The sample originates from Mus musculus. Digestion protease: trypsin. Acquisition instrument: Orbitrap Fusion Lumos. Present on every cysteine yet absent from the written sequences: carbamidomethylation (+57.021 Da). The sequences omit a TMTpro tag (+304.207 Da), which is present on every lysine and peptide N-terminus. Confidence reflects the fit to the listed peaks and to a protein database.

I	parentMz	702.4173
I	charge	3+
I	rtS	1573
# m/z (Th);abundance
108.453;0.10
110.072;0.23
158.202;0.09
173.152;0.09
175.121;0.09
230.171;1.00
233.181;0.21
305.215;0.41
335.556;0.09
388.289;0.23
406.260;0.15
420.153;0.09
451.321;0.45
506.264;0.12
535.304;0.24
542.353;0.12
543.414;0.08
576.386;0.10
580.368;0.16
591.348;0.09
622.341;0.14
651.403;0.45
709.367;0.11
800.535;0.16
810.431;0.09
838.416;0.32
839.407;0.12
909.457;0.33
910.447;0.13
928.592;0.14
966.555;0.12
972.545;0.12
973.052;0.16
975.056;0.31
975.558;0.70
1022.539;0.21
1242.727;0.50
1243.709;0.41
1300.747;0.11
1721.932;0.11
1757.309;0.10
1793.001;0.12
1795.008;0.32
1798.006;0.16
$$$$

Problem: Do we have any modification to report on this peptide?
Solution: No, none to report.

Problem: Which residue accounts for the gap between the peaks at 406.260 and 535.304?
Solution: The step is 129.044; glutamate (E) has residue mass 129.043 and matches it.

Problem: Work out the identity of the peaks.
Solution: 451.321 [y1]; 651.403 [y3]; 305.215 [intact tag]; 909.457 [b6]; 838.416 [b5]; 535.304 [b2]; 1022.539 [b7]; 580.368 [y2]; 406.260 [b1]; 622.341 [b3]; 542.353 [y4^2]; 709.367 [b4]

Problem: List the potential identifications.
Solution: TESSEALKAEK, 0.99

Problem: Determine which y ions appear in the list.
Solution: y1, y2, y3 and y4.